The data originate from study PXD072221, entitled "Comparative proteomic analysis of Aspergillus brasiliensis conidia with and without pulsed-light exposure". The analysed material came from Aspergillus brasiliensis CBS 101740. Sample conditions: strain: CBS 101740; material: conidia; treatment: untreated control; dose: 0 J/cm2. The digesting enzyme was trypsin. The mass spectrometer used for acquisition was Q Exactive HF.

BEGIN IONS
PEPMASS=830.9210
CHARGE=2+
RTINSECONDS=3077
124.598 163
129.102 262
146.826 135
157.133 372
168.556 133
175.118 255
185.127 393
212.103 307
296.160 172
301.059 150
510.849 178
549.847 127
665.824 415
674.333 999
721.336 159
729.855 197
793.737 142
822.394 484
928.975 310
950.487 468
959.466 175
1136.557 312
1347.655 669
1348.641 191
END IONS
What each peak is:
y1 +R: 175.12
y6: 822.39
y7 +K: 950.49
y8 +W: 1136.56
y10 +PN: 1347.66
y10^2: 674.33
b2 +AL: 185.13
y10-17^2: 665.82
y11-18^2: 729.86
b3-18: 296.16
a2: 157.13
int. PN: 212.10
Top hit: ALEPNWKEEEIFR - 0.99
Modifications: none; Molecular formula: C76H113N19O23; Theoretical neutral mass: 1659.8257 Da; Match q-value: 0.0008; From protein: Glucose-6-phosphate 1-dehydrogenase (ASPBRDRAFT_37954, A0A1L9UVB2); Position in protein: 163-175; Species: Aspergillus brasiliensis; Observed mass: 1659.827 Da